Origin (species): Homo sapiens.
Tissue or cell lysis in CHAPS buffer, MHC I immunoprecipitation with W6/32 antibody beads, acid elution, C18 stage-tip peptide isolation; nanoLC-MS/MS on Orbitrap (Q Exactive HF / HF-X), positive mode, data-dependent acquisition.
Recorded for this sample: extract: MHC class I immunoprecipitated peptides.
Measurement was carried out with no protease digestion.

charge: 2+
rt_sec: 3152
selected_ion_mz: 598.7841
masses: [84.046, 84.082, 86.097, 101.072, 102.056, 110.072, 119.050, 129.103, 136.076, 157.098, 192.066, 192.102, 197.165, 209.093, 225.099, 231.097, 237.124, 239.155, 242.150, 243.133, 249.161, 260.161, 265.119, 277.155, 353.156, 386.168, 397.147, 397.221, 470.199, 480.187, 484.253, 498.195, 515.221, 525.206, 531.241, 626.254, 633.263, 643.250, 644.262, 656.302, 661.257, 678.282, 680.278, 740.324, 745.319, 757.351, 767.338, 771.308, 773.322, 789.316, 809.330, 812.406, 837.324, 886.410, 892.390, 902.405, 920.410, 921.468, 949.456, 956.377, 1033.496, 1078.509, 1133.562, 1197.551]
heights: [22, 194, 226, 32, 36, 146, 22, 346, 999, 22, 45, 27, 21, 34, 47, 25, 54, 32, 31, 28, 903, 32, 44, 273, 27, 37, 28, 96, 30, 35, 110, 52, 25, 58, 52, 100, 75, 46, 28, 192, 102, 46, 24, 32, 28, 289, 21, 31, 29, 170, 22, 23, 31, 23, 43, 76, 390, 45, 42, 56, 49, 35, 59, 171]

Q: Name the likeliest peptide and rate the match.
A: YLYTGDSHQL (prob. 99%)

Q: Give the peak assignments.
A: y2 (260.16); y3 (397.22); y4 (484.25); y6 (656.30); y7 (757.35); y8 (920.41); y9 (1033.50); b2 (277.16); y2-H2O (242.15); y2-NH3 (243.13); y7-NH3 (740.32); y8-H2O (902.41); a2 (249.16); int. SH (225.10); int. YT-CO (237.12); int. YT (265.12); int. SHQ (353.16); int. GDSH (397.15); Imm-Q-NH3 (84.05); Imm-L/I (86.10); Imm-Q (101.07); Imm-H (110.07); Imm-Y (136.08)
Likely interfering peptide: KLFEFM(+15.99)HET, 2+, precursor 599.29. Ions: y3 (386.17); y5 (680.28); b6 (812.41); b7 (949.46); b8 (1078.51)